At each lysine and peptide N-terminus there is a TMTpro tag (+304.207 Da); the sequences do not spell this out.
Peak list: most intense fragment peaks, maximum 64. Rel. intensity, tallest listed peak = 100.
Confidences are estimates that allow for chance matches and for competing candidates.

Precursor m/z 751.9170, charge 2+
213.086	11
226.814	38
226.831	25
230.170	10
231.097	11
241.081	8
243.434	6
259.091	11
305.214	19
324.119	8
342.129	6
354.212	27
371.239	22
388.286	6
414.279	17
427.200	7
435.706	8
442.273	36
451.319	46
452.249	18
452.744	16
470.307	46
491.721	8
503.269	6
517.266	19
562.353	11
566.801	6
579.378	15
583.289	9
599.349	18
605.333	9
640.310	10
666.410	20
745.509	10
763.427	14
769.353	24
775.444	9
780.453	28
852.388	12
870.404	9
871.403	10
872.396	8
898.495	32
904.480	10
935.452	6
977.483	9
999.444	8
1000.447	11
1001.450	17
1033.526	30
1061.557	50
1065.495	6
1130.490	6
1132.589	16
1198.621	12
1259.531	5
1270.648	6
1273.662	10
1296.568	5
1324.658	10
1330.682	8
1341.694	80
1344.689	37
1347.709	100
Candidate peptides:
  HYGIEEVPVR (0.99)
PTMs: only the fixed ones | Chemical formula: C62[13C]7H108N16[15N]2O19 | Mass error: -1.3 ppm | Share of listed intensity explained: 34% | Bonds covered: 6 of 9 | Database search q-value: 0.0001 | Order not shown by the fragments: G3-I4, P8-R10
Fragment ions:
1061.557  y9
470.307  y4
442.273  b1
898.495  y8
1033.526  b6
354.212  y3-NH3
371.239  y3
305.214  intact tag
517.266  b6²⁺
599.349  y5
414.279  a1
1132.589  b7
452.744  b5²⁺
904.480  b5
605.333  b2
775.444  b4
566.801  b7²⁺
Probable co-eluting peptide: M(ox)MGETEEETLNSQK/3 at m/z 751.04, with y1 451.319, y2 579.378, b2 583.289, b3 640.310, y3 666.410, b4 769.353, y4 780.453, b5 870.404, b6 999.444

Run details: Source organism: Bdellovibrio bacteriovorus HD100. Experimental condition: strain: HD100 and K-12 MG1655; material: cell pellet; genotype: wild type; medium: Ca/HEPES buffer. Cleaved with trypsin. These spectra were measured on Orbitrap Fusion Lumos.